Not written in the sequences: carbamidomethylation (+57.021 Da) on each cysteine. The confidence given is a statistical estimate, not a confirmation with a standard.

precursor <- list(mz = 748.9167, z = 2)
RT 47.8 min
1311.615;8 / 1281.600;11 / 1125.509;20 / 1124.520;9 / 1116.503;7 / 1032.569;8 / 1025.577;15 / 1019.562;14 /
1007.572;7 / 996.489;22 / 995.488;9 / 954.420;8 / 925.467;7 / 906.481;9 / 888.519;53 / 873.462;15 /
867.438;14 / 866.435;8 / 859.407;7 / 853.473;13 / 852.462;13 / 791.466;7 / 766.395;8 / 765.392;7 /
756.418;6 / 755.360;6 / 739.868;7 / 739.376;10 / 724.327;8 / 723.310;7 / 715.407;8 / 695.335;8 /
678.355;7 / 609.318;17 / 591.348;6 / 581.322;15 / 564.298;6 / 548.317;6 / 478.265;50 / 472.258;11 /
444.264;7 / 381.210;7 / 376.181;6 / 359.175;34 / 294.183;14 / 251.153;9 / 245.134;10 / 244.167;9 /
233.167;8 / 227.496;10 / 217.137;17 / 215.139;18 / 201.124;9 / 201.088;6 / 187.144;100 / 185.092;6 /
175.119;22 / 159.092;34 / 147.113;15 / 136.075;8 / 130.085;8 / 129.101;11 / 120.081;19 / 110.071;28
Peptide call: MLNIHPSLLPSFK
Reliability: firm, 99%
Also possible: none found
Mods: none; Calculated monoisotopic mass: 1495.8221 Da; Precursor error: -2.2 ppm; Share of listed intensity explained: 42%; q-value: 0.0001; Taxon: Bos taurus; Precursor neutral mass: 1495.819 Da
Assigned peaks:
110.07  Imm-H
120.08  Imm-F
129.10  y1-H2O
130.09  y1-NH3
147.11  y1
217.14  a2
245.13  b2
294.18  y2
359.18  b3
381.21  y3
444.26  a4
472.26  b4
478.27  y4
581.32  a5
591.35  y5
609.32  b5
791.47  y7
888.52  y8
906.48  b8
1007.57  y9-H2O
1019.56  b9
1025.58  y9

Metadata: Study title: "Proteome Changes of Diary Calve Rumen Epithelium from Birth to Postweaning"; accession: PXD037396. Source species: Bos taurus. Conditions of this sample: strain: Holstein; material: rumen epithelium. Digest: trypsin. For these measurements the instrument was Q Exactive HF and fragmentation was done by HCD.